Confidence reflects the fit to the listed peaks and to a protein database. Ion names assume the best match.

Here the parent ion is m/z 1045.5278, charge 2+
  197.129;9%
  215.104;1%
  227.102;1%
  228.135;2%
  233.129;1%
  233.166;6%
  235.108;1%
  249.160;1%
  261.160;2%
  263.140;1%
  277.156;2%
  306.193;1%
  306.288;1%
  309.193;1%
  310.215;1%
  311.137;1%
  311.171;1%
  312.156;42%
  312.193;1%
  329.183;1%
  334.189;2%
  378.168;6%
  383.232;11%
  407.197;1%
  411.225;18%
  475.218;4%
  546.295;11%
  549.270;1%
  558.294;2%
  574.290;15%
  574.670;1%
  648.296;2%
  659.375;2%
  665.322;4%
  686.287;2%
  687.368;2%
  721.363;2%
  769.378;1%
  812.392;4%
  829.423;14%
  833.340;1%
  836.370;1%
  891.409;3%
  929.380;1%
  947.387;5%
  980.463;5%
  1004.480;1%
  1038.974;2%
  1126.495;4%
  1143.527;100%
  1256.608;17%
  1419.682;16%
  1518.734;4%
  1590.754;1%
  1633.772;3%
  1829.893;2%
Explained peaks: 829.423 y7; 1143.527 y10 +PGC(cam); 1256.608 y11 +I; 1419.682 y12 +Y; 1518.734 y13 +V; 1633.772 y14 +D; 1829.893 y16 +PV; 261.160 b2 +FI; 235.108 y2-18; 812.392 y7-17; 1126.495 y10-17; 233.166 a2; 197.129 int. PV; 215.104 int. VD; 227.102 int. PE; 249.160 int. YI-28; 263.140 int. VY; 277.156 int. YI; 310.215 int. IPV; 312.156 int. PVD; 378.168 int. DVY; 411.225 int. PVDV; 574.290 int. PVDVY; 665.322 int. PGC(cam)PPR; 687.368 int. PVDVYI
First choice: FIPVDVYIPGC(cam)PPRPEAY (0.90)
Modifications: carbamidomethylation on C11
Monoisotopic mass: 2089.0343 Da
Precursor mass error: +3.2 ppm
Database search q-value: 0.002
Termini: one end was not made by the enzyme
Order not shown by the fragments: F1-I2, P3-V4, P9-C11, P12-Y18

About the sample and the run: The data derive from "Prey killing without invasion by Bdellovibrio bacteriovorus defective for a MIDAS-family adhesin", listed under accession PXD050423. Proteomics of empty E. coli prey bdelloplasts left after predation by a Bdellovibrio bacteriovorus mutant lacking the MIDAS adhesin gene bd0875. The aim was to show that predator proteins secreted during failed invasion remain in the dead prey. A single enriched sample was analysed. The sample: organism: Escherichia coli prey with Bdellovibrio bacteriovorus predator; strain: B. bacteriovorus HD100 Δbd0875 on E. coli S17-1; material: empty bdelloplasts enriched by Percoll gradient; genotype: predator deletion of bd0875 (MIDAS adhesin). For digestion, trypsin was used. Acquisition: HCD on Q Exactive.